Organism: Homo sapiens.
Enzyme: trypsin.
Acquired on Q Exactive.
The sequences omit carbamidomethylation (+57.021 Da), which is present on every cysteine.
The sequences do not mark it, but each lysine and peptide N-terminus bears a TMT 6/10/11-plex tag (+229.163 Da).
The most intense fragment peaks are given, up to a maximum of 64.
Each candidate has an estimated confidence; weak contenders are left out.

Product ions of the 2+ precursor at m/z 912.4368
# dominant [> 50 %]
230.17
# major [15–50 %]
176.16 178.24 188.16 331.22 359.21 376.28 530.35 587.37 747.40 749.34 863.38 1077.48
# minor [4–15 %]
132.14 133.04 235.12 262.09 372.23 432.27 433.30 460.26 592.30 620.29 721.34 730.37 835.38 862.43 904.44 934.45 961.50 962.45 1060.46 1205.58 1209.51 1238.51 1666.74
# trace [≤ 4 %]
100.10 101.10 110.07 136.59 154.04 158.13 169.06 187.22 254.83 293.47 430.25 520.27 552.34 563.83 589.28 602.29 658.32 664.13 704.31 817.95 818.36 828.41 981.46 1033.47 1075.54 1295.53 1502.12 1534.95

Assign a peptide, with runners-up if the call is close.
- ETCENVDCGPGK | confident, 99%

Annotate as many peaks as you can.
tag ion at 230.17 | int(TC) at 262.09 | a1 at 331.22 | b1 at 359.21 | y1 at 376.28 | a2 at 432.27 | y2 at 433.30 | b2 at 460.26 | y3 at 530.35 | y4 at 587.37 | a3 at 592.30 | b3-18 at 602.29 | b3 at 620.29 | a4 at 721.34 | y5-17 at 730.37 | y5 at 747.40 | b4 at 749.34 | a5 at 835.38 | y6 at 862.43 | b5 at 863.38 | a6 at 934.45 | y7 at 961.50 | b6 at 962.45 | y8 at 1075.54 | b7 at 1077.48